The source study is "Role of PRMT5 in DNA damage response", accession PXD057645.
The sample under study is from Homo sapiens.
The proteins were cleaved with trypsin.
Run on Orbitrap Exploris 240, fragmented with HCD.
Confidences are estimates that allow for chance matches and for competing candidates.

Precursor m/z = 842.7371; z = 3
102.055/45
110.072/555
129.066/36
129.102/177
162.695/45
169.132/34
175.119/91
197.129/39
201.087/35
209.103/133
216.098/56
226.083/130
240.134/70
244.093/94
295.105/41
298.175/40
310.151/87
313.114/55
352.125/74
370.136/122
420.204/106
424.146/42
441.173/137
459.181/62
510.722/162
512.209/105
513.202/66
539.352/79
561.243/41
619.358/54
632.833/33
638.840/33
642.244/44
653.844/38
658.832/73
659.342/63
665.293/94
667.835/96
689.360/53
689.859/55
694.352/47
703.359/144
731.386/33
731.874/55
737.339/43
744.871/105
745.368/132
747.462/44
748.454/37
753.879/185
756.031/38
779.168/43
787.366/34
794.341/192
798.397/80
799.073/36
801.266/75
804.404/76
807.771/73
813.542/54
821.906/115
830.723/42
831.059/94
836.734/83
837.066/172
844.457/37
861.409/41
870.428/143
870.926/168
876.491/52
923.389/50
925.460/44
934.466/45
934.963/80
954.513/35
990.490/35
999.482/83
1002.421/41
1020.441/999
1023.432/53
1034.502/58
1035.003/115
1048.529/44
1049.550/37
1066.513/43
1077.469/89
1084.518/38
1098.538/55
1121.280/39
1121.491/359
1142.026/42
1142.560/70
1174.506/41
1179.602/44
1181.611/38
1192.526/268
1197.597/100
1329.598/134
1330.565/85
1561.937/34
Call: ENSGAAEKPVTIHATPEGTSEAC(pam)R
Confidence: leaning
Neutral mass: 2525.189 Da
What each peak is: 1020.441 is y9 | 110.072 is immonium H | 1121.491 is y10 | 1192.526 is y11 | 794.341 is y7 | 753.879 is b15^2 | 837.066 is precursor-17^3 | 870.926 is y16^2 M+1 | 510.722 is y9^2 | 703.359 is b14^2 | 870.428 is y16^2 | 441.173 is b5-18 | 1329.598 is y12 | 209.103 is internal HA | 745.368 is b15-17^2 | 226.083 is b2-18 | 370.136 is b4-18 | 1035.003 is y19^2 M+1 | 821.906 is y15^2 | 420.204 is y3 | 512.209 is b6-18 | 744.871 is b15-18^2 | 1197.597 is b12 | 667.835 is b13^2 | 244.093 is b2 | 665.293 is y12^2 | 175.119 is y1 | 310.151 is internal HAT | 836.734 is precursor-18^3 | 934.963 is y17^2 M+1 | 658.832 is b13-18^2 | 513.202 is b6-17 | 459.181 is b5 | 1034.502 is y19^2 | 216.098 is a2 | 1098.538 is y21^2 | 313.114 is b3-18 | 619.358 is internal PVTIHA | 923.389 is y8 | 694.352 is b14-18^2 | 102.055 is a1 | 934.466 is y17^2 | 925.460 is y17-18^2 | 1179.602 is b12-18 | 642.244 is b7-17 | 737.339 is y6 | 1066.513 is b11-18 | 1002.421 is y9-18 | 861.409 is y16-18^2 | 561.243 is y10^2 | 1174.506 is y11-18 | 298.175 is internal PVT | 197.129 is internal PV | 1084.518 is b11 | 129.066 is internal GA | 990.490 is y18-17^2 | 201.087 is internal AE | 169.132 is internal PV-28 | 787.366 is b8